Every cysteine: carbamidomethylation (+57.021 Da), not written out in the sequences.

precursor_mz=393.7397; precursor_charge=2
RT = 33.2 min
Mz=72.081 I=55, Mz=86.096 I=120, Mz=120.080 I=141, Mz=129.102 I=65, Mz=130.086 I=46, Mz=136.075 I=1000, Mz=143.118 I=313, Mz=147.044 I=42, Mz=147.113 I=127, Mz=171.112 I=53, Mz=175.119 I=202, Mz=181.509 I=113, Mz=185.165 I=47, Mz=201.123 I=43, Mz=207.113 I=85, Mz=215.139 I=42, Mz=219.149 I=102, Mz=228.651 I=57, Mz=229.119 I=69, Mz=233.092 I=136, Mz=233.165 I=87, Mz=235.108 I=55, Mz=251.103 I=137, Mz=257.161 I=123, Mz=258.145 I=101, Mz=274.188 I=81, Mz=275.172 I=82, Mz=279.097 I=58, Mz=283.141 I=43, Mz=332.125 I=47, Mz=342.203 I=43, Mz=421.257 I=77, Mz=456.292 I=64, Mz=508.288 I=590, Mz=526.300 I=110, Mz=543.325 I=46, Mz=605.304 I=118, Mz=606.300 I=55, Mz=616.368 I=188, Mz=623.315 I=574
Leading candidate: AVDLIQK, probability 90%
PTMs: none
Formula: C35H63N9O11
Calculated monoisotopic mass: 785.4647 Da
Explained intensity: 23%
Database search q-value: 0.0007
Measured neutral mass: 785.465 Da
Residues whose order the peaks leave open: A1-V2, D3-I5
Assignments: 72.081 -> Imm-V; 86.096 -> Imm-L/I; 129.102 -> y1-H2O+; 130.086 -> y1-NH3+; 143.118 -> a2+; 147.113 -> y1+; 171.112 -> b2+; 257.161 -> y2-H2O+; 258.145 -> a3+; 275.172 -> y2+; 616.368 -> y5+

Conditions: Sample: Homo sapiens. Peptides were generated by digestion with trypsin. Run on Orbitrap Eclipse.